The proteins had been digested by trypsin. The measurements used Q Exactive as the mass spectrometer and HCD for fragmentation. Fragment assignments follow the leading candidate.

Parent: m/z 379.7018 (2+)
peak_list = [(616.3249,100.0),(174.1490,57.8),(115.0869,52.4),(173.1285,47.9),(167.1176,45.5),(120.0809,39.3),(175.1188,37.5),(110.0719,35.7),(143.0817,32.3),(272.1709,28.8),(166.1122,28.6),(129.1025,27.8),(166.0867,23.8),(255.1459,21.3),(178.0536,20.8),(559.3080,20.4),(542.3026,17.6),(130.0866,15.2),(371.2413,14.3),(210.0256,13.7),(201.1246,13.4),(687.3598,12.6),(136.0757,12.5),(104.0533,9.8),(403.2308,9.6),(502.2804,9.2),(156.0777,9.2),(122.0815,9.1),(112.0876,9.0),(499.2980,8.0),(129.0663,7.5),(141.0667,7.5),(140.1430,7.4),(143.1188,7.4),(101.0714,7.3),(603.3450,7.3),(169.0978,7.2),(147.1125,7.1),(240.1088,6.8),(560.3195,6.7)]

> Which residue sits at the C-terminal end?
Arginine (R)

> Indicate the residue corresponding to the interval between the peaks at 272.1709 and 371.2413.
The spacing of 99.0704 matches valine (V), whose residue mass is 99.0684.

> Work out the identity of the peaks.
* 175.1188 = y1
* 272.1709 = y2
* 371.2413 = y3
* 502.2804 = y4
* 559.3080 = y5
* 616.3249 = y6
* 687.3598 = y7
* 143.0817 = b2
* 255.1459 = y2-NH3
* 115.0869 = a2
* 104.0533 = imm M
* 112.0876 = imm R-NH3

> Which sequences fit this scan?
AAGGMVPR
Posterior probability: 99%

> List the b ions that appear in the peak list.
b2.

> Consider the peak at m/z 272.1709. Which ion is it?
mz=272.1709; ion=y2; description=the last 2 residues (PR), charge 1+

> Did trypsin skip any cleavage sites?
The peptide contains none.

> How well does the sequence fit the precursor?
A theoretical m/z of 379.7025 puts the error at -1.9 ppm.